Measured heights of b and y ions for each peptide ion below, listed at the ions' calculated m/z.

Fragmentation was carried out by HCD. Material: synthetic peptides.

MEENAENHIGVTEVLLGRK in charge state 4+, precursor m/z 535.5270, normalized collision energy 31
BEGIN PEAKS
473.319,100% <y4>
586.404,95% <y5>
360.235,58% <y3>
261.090,52% <b2>
685.472,32% <y6>
293.705,25% <y5++>
458.285,21% <y8++>
875.484,17% <y16++>
818.462,16% <y15++>
782.944,15% <y14++>
343.240,14% <y6++>
627.006,14% <y17+++>
814.515,14% <y7>
915.562,14% <y8>
1071.652,14% <y10>
583.992,13% <y16+++>
718.423,13% <y13++>
661.401,12% <y12++>
237.163,11% <y4++>
592.872,9% <y11++>
670.020,9% <y18+++>
390.133,8% <b3>
545.977,8% <y15+++>
147.113,7% <y1>
727.814,6% <b13++>
407.761,5% <y7++>
612.769,5% <b11++>
663.293,5% <b12++>
441.270,4% <y12+++>
479.284,3% <y13+++>
522.298,3% <y14+++>
575.213,3% <b5>
1184.736,3% <y11>
504.176,2% <b4>
507.819,2% <y9++>
563.235,2% <b10++>
303.214,1% <y2>
478.182,1% <b8++>
1014.631,1% <y9>
END PEAKS

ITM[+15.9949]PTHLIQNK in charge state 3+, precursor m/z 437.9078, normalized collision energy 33
BEGIN PEAKS
950.542,100% <y8>
475.775,73% <y8++>
502.298,47% <y4>
261.156,43% <y2>
376.724,40% <y6++>
615.382,40% <y5>
752.441,40% <y6>
147.113,29% <y1>
389.214,25% <y3>
853.489,19% <y7>
549.292,16% <y9++>
215.139,15% <b2>
427.248,14% <y7++>
599.816,11% <y10++>
810.418,8% <b7>
697.334,7% <b6>
349.171,2% <b6++>
END PEAKS

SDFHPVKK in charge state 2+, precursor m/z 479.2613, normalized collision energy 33
BEGIN PEAKS
471.329,100% <y4>
487.194,40% <b4>
147.113,36% <y1>
275.208,34% <y2>
378.232,18% <y6++>
608.388,15% <y5>
203.066,14% <b2>
755.456,10% <y6>
304.698,9% <y5++>
584.246,9% <b5>
683.315,9% <b6>
374.276,8% <y3>
435.745,7% <y7++>
811.410,6% <b7>
350.135,2% <b3>
870.483,2% <y7>
END PEAKS

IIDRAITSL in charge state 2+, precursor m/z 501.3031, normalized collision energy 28
BEGIN PEAKS
775.431,100% <y7>
682.425,76% <b6>
783.472,76% <b7>
219.134,74% <y2>
870.504,56% <b8>
888.515,48% <y8>
132.102,43% <y1>
569.341,16% <b5>
227.175,13% <b2>
320.182,13% <y3>
660.404,6% <y6>
392.240,5% <b7++>
435.756,5% <b8++>
498.303,5% <b4>
285.174,2% <b5++>
341.716,2% <b6++>
END PEAKS

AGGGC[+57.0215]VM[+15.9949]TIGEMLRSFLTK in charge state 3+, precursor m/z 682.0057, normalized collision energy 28
BEGIN PEAKS
771.905,100% <y13++>
821.439,74% <y14++>
698.387,50% <y12++>
591.321,39% <y10++>
958.476,29% <y17++>
901.454,26% <y15++>
647.863,18% <y11++>
929.965,18% <y16++>
986.986,18% <y18++>
243.109,16% <b4>
129.066,13% <b2>
403.139,13% <b5>
502.208,11% <b6>
147.113,8% <y1>
186.087,8% <b3>
248.160,8% <y2>
498.289,5% <y8++>
1181.635,5% <y10>
562.810,3% <y9++>
649.243,3% <b7>
863.375,3% <b9>
END PEAKS

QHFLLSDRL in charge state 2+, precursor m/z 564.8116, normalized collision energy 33
BEGIN PEAKS
863.499,100% <y7>
603.346,51% <y5>
716.430,50% <y6>
490.262,40% <y4>
288.203,16% <y2>
499.264,15% <b8++>
500.782,13% <y8++>
266.125,12% <b2>
413.193,9% <b3>
403.230,4% <y3>
132.102,2% <y1>
526.277,2% <b4>
1000.557,2% <y8>
END PEAKS

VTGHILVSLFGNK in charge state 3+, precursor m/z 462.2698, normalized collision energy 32
BEGIN PEAKS
465.246,100% <y4>
665.362,71% <y6>
621.372,62% <b6>
318.177,52% <y3>
877.514,39% <y8>
508.288,38% <b5>
764.430,34% <y7>
395.204,29% <b4>
147.113,28% <y1>
201.123,27% <b2>
578.330,25% <y5>
261.156,22% <y2>
643.367,20% <y12++>
990.598,20% <y9>
564.332,15% <y10++>
720.440,13% <b7>
233.126,8% <y4++>
807.472,8% <b8>
592.843,7% <y11++>
254.648,4% <b5++>
289.668,4% <y5++>
311.190,4% <b6++>
404.240,3% <b8++>
END PEAKS

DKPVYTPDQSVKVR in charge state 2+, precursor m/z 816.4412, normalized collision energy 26
BEGIN PEAKS
694.880,100% <y12++>
928.521,34% <y8>
758.928,22% <y13++>
1192.632,21% <y10>
1029.569,20% <y9>
1388.753,15% <y12>
704.361,7% <b6>
603.314,6% <b5>
716.441,6% <y6>
244.129,5% <b2>
596.820,5% <y10++>
440.250,4% <b4>
1291.700,4% <y11>
175.119,3% <y1>
402.282,2% <y3>
464.764,2% <y8++>
916.441,2% <b8>
END PEAKS

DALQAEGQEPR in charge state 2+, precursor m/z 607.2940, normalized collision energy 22
BEGIN PEAKS
786.374,100% <y7>
715.337,52% <y6>
914.433,50% <y8>
586.294,47% <y5>
514.262,45% <y9++>
300.155,38% <b3>
457.720,30% <y8++>
272.172,27% <y2>
428.214,24% <b4>
499.251,24% <b5>
187.071,21% <b2>
628.294,16% <b6>
401.214,13% <y3>
942.416,11% <b9>
529.273,5% <y4>
813.374,5% <b8>
1027.517,4% <y9>
685.315,3% <b7>
175.119,2% <y1>
549.781,2% <y10++>
END PEAKS

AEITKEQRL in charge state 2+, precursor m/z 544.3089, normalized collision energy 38
BEGIN PEAKS
774.447,100% <y6>
201.087,61% <b2>
545.304,47% <y4>
673.399,47% <y5>
887.531,32% <y7>
416.262,30% <y3>
387.727,21% <y6++>
337.203,9% <y5++>
444.269,7% <y7++>
314.171,6% <b3>
415.219,4% <b4>
288.203,3% <y2>
508.790,3% <y8++>
672.356,2% <b6>
1016.573,2% <y8>
478.762,1% <b8++>
END PEAKS